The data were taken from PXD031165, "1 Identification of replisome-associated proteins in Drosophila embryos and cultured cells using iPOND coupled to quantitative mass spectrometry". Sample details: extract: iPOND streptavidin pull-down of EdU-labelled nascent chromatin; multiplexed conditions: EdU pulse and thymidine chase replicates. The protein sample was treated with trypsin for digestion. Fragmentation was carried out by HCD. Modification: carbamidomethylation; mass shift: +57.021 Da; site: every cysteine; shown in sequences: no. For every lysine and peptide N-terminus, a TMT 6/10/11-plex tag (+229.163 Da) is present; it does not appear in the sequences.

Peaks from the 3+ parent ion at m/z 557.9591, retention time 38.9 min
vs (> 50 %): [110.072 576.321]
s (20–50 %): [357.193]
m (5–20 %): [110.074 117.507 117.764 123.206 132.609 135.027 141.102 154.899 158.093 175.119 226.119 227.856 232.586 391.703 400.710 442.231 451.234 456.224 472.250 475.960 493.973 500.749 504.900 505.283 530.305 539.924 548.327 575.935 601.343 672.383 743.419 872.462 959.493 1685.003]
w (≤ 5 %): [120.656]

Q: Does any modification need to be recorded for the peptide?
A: Modifications to report: none.

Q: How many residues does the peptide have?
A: Its length is 16 residues.

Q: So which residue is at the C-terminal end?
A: R (arginine).

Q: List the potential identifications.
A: STSAHSEAAAGVAGAR, 0.99

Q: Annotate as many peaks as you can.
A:
- 175.119: y1+
- 530.305: y6+
- 601.343: y7+
- 672.383: y8+
- 743.419: y9+
- 872.462: y10+
- 959.493: y11+
- 505.283: b3+
- 576.321: b4+
- 357.193: b5++
- 400.710: b6++
- 500.749: b8++
- 158.093: y1-NH3+
- 391.703: b6-H2O++
- 456.224: b7-H2O++
- 548.327: a4+
- 110.072: imm(H)